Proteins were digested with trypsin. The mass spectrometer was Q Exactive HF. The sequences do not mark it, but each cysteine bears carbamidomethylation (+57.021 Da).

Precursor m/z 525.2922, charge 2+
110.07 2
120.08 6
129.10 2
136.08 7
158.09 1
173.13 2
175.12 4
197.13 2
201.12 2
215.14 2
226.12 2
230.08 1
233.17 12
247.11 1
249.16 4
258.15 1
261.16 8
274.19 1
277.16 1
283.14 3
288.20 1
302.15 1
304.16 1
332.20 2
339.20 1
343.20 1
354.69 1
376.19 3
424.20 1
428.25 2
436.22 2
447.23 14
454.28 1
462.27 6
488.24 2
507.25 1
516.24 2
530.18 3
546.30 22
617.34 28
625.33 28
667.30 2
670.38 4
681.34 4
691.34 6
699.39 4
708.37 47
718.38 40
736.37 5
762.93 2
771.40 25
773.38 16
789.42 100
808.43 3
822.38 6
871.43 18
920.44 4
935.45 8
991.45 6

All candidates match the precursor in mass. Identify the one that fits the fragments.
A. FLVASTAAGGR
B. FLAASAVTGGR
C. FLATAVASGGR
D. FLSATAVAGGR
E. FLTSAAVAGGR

Pick C, FLATAVASGGR. Matched b and y fragment ions: 3 for A, 5 for B, 9 for C, 3 for D and 3 for E.

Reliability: 0.99
Annotated peaks: 120.08 = immonium F, 158.09 = y1-NH3, 175.12 = y1, 233.17 = a2, 258.15 = int(VAS), 261.16 = b2, 332.20 = b3, 343.20 = int(ATAV), 376.19 = y4, 447.23 = y5, 546.30 = y6, 617.34 = y7, 718.38 = y8, 789.42 = y9